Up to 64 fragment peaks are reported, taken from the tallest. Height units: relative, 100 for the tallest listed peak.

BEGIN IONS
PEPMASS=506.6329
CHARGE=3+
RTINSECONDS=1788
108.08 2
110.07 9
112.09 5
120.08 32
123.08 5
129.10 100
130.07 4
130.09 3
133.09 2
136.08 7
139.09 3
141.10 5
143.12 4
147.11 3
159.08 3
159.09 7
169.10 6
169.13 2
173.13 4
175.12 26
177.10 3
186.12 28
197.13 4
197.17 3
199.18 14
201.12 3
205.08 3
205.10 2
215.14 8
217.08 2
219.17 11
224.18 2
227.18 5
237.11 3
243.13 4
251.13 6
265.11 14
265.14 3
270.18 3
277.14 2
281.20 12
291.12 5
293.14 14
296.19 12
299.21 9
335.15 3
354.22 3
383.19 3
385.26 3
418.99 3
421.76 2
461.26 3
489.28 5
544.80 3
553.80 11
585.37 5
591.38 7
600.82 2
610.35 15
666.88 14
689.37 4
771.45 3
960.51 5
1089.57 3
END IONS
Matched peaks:
y1 +R: 175.12
y4 +LFR: 591.38
y4²⁺: 296.19
y8²⁺: 489.28
y9²⁺ +E: 553.80
y10²⁺ +I: 610.35
y11²⁺ +L: 666.88
b2 +GK: 186.12
b3 +L: 299.21
y3-NH3: 461.26
y5-NH3: 689.37
y9-NH3: 1089.57
y9-H2O²⁺: 544.80
b2-NH3: 169.10
b3-H2O: 281.20
b3-H2O²⁺: 141.10
immonium R-NH3: 112.09
immonium F: 120.08
Best match: GKLIESALDLFRR
How sure: secure
Mods: none
Formula: C68H116N20O19
Monoisotopic mass: 1516.8726 Da
Backbone bonds with an ion: 6 of 12
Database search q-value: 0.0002
Protein match: ATP phosphoribosyltransferase (hisG, A0A0K2G8S0)
Location: 13-25
Measured neutral mass: 1516.877 Da
Order taken from the database: G1-K2, S6-D9, L10-R12

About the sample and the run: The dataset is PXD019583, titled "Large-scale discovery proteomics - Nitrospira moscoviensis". Species of origin: Nitrospira moscoviensis. Recorded for this sample: strain: M-1; genome: NZ_CP011801.1; material: cells; medium: NOB mineral salts medium with nitrite; setting: membrane bioreactor, steady state; extract: membrane protein fraction (DDM solubilised). Protease used: trypsin. Instrument = Q Exactive.